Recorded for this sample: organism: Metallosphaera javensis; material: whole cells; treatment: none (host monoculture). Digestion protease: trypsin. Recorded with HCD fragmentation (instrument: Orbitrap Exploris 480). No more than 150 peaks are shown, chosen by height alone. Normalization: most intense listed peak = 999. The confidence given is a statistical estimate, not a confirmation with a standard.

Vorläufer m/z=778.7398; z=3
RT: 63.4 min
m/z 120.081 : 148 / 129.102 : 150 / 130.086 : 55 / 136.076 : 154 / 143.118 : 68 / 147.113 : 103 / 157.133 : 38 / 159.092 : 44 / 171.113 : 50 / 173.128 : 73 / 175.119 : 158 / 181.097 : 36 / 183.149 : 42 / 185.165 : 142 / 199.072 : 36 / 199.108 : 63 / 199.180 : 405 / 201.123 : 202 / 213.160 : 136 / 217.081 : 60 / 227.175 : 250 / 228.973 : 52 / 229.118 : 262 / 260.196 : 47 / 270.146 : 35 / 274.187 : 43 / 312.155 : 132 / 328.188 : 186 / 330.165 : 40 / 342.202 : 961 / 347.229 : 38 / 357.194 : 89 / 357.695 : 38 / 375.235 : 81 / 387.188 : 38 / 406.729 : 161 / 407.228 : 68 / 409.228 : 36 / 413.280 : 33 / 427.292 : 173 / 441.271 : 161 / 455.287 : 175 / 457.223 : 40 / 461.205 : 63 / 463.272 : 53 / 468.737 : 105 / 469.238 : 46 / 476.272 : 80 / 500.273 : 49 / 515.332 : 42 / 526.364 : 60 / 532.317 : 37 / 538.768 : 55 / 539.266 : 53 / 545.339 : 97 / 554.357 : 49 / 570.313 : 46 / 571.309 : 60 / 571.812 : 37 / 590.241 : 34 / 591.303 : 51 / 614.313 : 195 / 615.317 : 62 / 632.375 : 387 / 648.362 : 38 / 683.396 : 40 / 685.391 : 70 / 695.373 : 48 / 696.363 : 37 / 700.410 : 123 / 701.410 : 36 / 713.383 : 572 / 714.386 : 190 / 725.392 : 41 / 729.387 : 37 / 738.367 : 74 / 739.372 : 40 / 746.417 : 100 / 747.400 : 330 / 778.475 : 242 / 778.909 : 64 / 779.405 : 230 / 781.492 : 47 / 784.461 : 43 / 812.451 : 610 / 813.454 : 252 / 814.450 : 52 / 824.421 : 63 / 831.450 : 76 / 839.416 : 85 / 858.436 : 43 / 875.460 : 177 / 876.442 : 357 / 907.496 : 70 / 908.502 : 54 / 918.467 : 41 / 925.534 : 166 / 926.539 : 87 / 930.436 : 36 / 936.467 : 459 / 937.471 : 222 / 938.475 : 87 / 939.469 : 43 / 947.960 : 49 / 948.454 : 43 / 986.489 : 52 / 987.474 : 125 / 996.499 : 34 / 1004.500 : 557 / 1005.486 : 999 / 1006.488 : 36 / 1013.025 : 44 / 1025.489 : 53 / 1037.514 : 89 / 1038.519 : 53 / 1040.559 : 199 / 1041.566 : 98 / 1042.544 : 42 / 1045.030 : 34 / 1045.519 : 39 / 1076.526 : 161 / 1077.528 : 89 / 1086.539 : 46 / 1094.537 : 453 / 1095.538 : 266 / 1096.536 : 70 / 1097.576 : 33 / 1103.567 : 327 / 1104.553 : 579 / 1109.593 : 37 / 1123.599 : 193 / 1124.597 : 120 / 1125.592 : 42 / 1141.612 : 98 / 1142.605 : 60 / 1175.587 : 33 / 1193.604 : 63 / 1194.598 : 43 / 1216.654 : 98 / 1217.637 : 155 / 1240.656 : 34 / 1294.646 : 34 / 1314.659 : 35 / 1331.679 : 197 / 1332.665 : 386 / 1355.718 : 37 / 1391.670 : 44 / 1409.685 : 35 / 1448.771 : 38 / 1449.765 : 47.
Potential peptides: none found
Observed mass: 2333.198 Da